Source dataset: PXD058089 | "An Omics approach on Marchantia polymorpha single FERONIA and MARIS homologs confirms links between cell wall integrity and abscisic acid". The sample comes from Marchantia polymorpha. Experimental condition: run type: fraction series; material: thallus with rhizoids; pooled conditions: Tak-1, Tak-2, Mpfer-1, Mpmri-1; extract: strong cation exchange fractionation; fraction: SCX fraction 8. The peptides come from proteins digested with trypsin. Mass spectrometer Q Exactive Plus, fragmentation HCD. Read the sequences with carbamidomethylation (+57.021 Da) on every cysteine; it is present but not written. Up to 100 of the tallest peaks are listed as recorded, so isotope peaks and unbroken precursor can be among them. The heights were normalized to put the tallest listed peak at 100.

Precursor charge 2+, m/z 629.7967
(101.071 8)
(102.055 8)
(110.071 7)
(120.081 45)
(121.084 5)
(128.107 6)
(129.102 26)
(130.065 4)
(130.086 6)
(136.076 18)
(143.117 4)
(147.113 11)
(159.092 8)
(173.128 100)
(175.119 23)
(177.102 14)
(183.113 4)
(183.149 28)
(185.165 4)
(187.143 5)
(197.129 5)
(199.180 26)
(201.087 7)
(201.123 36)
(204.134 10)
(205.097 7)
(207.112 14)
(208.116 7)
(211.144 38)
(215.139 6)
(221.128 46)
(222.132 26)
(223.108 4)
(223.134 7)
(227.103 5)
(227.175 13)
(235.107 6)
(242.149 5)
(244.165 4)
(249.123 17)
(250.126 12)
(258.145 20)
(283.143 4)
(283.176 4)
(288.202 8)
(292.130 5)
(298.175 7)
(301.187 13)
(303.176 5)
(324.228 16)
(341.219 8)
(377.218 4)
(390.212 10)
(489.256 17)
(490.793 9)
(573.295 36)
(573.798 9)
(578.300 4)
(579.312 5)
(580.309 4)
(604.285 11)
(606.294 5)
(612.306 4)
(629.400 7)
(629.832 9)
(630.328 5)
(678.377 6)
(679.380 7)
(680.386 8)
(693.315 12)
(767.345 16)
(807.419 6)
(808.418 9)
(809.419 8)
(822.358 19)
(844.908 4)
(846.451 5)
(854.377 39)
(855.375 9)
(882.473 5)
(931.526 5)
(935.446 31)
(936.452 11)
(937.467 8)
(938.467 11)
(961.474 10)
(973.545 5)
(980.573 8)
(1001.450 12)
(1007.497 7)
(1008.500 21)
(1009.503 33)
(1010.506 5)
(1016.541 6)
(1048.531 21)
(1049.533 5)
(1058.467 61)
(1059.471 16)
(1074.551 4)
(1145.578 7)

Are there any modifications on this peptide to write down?
No modification to report.

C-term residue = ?
R (arginine).

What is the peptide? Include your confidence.
SLGFSYDWQR
Confidence: 99%

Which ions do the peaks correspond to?
101.071 is immonium Q; 120.081 is immonium F; 121.084 is immonium F isotope; 136.076 is immonium Y; 159.092 is immonium W; 173.128 is a2+; 175.119 is y1+; 183.113 is b2-H2O+; 201.123 is b2+; 258.145 is b3+; 292.130 is internal GFS; 303.176 is y2+; 489.256 is y3+; 604.285 is y4+; 767.345 is y5+; 854.377 is y6+; 855.375 is y6+ isotope; 1001.450 is y7+; 1058.467 is y8+; 1059.471 is y8+ isotope

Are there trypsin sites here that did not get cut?
There are none.

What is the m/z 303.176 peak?
The ion y2+ gives the peak at m/z 303.176; it corresponds to the last 2 residues (QR), charge 1+.

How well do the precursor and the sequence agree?
Calculation gives m/z 629.7962, hence an error of +0.8 ppm.

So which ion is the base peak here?
The peak at m/z 173.128 comes from a2+, that is, the first 2 residues (SL), charge 1+, minus CO.